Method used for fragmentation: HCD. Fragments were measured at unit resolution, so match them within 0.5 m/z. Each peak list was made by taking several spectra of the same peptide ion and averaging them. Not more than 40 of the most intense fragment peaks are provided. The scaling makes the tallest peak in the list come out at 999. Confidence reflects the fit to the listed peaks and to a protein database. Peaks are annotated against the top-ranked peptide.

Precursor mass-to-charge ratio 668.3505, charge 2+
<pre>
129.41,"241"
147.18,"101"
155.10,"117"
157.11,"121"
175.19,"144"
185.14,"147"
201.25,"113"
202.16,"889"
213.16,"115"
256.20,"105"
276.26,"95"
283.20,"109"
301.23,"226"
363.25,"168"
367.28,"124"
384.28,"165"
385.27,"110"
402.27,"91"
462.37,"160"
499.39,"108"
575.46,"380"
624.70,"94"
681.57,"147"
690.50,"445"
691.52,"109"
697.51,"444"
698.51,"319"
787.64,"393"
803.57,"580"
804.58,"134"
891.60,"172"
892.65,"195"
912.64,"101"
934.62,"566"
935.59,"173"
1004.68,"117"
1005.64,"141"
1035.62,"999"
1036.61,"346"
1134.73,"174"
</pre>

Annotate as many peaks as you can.
157.11 (y(1)-H2O), 175.19 (y(1)), 185.14 (b(2)-NH3), 202.16 (b(2)), 276.26 (y(2)), 283.20 (b(3)-H2O), 301.23 (b(3)), 363.25 (y(3)), 384.28 (b(4)-H2O), 402.27 (b(4)), 462.37 (y(4)), 575.46 (y(5)), 690.50 (y(6)), 691.52 (y(6) iso1), 803.57 (y(7)), 804.58 (y(7) iso1), 934.62 (y(8)), 935.59 (y(8) iso1), 1035.62 (y(9)), 1036.61 (y(9) iso1), 1134.73 (y(10))

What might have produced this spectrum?
SNVTMLDIVSTR 99%

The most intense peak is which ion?
Identity of m/z 1035.62: y(9) - the last 9 residues (TMLDIVSTR), charge 1+.

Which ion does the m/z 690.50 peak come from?
The ion observed at m/z 690.50 is y(6). It represents the last 6 residues (DIVSTR), charge 1+.

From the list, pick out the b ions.
b2, b3 and b4.